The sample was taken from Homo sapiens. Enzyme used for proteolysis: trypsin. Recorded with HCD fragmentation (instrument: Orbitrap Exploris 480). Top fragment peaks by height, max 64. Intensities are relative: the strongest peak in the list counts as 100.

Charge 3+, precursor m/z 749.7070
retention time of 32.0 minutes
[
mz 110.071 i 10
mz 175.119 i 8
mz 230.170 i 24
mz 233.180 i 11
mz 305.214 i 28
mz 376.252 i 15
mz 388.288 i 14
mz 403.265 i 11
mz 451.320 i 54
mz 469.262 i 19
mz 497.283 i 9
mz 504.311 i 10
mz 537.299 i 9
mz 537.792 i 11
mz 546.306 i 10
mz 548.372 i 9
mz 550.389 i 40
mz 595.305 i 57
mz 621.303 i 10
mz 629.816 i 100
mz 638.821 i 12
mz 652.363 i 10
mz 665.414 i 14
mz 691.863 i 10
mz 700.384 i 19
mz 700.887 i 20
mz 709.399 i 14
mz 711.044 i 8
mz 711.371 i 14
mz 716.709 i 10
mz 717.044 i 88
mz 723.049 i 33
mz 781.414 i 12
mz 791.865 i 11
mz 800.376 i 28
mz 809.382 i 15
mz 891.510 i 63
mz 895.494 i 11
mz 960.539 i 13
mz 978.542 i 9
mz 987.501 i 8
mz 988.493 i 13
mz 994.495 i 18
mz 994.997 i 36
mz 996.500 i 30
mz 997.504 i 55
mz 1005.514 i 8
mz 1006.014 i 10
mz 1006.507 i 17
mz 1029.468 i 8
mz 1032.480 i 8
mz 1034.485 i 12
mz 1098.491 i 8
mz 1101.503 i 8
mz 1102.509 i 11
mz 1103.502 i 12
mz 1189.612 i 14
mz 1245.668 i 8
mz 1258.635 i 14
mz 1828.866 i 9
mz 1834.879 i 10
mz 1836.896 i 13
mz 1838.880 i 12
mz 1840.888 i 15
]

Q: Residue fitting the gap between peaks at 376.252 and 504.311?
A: The peaks are 128.059 apart, matching glutamine (Q) with residue mass 128.059.

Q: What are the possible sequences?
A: {"(+304.21)-AQYNRHDS(+79.97)PEDVK(+304.21)": "firm"}

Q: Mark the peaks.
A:
110.071,immonium H
305.214,whole tag
376.252,b1
451.320,y1
469.262,b5^2+
504.311,b2
537.792,b6^2+
550.389,y2
595.305,b7^2+
629.816,b8-H3PO4^2+
665.414,y3
717.044,p-H3PO4^3+
781.414,b4
800.376,b11-H3PO4^2+
891.510,y5
960.539,y6-H3PO4
1189.612,b7
1258.635,b8-H3PO4

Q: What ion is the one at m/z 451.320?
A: The ion at m/z 451.320 is y1, corresponding to the last residue (K), charge 1+.